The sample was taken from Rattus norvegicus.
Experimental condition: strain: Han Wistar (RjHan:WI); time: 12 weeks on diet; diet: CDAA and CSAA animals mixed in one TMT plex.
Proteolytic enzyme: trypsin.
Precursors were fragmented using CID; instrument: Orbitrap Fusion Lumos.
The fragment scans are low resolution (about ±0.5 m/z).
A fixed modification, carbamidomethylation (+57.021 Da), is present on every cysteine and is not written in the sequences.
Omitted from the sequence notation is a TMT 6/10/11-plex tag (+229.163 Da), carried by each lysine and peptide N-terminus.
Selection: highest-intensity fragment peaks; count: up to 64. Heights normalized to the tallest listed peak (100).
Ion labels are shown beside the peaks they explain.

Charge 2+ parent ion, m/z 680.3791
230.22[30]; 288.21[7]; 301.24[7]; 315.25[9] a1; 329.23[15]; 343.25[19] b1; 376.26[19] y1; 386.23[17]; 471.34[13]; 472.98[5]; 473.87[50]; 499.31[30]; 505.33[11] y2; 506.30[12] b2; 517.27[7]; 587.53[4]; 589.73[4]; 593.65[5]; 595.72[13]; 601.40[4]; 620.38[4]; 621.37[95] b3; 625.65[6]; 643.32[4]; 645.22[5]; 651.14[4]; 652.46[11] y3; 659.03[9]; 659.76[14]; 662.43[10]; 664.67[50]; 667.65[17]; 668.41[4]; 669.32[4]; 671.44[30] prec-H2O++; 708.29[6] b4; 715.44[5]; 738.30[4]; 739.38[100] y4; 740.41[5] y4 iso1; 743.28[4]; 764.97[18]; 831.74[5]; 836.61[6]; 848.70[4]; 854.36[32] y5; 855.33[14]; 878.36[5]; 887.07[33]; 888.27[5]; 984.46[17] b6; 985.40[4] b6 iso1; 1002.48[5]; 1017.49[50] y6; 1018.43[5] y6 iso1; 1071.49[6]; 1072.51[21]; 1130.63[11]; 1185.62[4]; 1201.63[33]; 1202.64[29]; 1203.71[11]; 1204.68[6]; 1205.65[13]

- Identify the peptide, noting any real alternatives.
  IYDSFEK, probability 99%

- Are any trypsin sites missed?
  The peptide contains none.

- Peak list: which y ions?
  y1, y2, y3, y4, y5 and y6.

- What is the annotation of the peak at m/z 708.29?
  The identity of the m/z 708.29 peak is b4: the first 4 residues (IYDS), charge 1+.

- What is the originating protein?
  RNA helicase (Rig1, A0A8I6GKW7), residues 853 to 859.